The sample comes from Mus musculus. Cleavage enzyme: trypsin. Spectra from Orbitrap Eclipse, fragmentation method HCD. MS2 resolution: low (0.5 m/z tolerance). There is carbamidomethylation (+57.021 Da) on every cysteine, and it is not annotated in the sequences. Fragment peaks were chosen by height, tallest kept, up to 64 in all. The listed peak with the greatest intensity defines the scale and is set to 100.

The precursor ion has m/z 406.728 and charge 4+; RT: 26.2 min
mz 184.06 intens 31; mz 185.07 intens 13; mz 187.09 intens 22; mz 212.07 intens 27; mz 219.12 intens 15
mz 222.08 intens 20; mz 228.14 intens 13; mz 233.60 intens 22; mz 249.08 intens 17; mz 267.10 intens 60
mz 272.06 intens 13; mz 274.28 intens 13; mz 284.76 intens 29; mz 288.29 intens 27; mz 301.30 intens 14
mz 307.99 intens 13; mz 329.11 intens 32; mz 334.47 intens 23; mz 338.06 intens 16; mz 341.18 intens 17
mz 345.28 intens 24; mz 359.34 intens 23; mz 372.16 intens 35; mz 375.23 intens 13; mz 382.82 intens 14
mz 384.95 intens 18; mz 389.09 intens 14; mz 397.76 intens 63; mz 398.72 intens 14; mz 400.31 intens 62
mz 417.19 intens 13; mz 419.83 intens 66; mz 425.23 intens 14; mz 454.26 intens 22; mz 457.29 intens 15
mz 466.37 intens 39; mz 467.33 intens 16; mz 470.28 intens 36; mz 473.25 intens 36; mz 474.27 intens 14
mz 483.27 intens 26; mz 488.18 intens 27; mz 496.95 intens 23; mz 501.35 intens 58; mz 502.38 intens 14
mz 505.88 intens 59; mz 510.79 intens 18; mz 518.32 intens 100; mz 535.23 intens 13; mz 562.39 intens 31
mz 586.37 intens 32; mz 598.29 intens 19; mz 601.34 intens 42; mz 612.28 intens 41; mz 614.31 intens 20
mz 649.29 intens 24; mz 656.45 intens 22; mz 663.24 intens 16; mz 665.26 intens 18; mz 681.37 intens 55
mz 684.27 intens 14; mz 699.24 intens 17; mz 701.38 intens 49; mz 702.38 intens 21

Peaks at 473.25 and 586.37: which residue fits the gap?
Measured gap 113.12 versus residue mass 113.08: a match to leucine or isoleucine (L/I).

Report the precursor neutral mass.
With 1.00728 as the proton mass, (m/z − 1.00728) × 4 = 1622.883 Da.

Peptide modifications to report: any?
No modification to report.

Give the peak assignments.
274.28 -> y2 +VR; 345.28 -> y3 +A; 473.25 -> y4 +Q; 586.37 -> y5 +L; 701.38 -> y6 +D; 419.83 -> y7++ +H; 470.28 -> y8++ +T; 505.88 -> y9++ +A; 562.39 -> y10++ +I; 329.11 -> b3 +RTA; 400.31 -> b4 +A; 501.35 -> b5 +T; 614.31 -> b6 +I; 483.27 -> b5-H2O; 684.27 -> y13++ or y6-NH3; 474.27 -> y4 M+1; 502.38 -> b5 M+1; 702.38 -> y6 M+1

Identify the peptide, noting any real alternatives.
RTAATIATHDLQAVR
Reliability: very high, 99%

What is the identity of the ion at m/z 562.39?
For m/z 562.39, the assignment is y10++: the last 10 residues (IATHDLQAVR), charge 2+.

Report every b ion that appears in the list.
b3, b4, b5 and b6.

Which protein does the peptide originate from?
Leucine-rich repeat-containing protein 47 (Lrrc47, Q505F5), residues 369 to 383.